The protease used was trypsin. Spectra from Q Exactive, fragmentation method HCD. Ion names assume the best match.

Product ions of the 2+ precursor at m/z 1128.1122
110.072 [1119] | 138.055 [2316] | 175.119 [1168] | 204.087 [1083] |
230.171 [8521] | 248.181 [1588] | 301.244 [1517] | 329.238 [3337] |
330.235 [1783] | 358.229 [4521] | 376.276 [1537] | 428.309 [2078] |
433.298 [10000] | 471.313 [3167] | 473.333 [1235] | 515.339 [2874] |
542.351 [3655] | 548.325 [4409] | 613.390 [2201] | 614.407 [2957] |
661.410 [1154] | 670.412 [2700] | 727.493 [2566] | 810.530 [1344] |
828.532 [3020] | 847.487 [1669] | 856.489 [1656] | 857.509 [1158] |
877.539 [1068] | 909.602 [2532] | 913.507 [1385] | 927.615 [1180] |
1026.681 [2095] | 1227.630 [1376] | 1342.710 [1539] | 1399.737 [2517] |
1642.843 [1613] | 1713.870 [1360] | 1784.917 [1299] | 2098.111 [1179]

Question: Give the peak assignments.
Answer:
| m/z | ion |
|---|---|
| 175.119 | y1+ |
| 1342.710 | y12+ |
| 1399.737 | y13+ |
| 1642.843 | y15+ |
| 1713.870 | y16+ |
| 1784.917 | y17+ |
| 358.229 | b1+ |
| 471.313 | b2+ |
| 542.351 | b3+ |
| 613.390 | b4+ |
| 670.412 | b5+ |
| 856.489 | b6+ |
| 913.507 | b7+ |
| 330.235 | a1+ |
| 230.171 | whole tag |

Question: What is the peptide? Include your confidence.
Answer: [TMT6plex]-QLAAGWGPC[Carbamidomethyl]EVLLSNALAR
P(correct): 0.99
Close rivals: none

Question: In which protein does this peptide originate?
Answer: Lysosomal alpha-mannosidase (MAN2B1, O00754), residues 464 to 482.

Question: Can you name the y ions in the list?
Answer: y1, y12, y13, y15, y16 and y17.

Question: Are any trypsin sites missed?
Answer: Missed cleavages: none.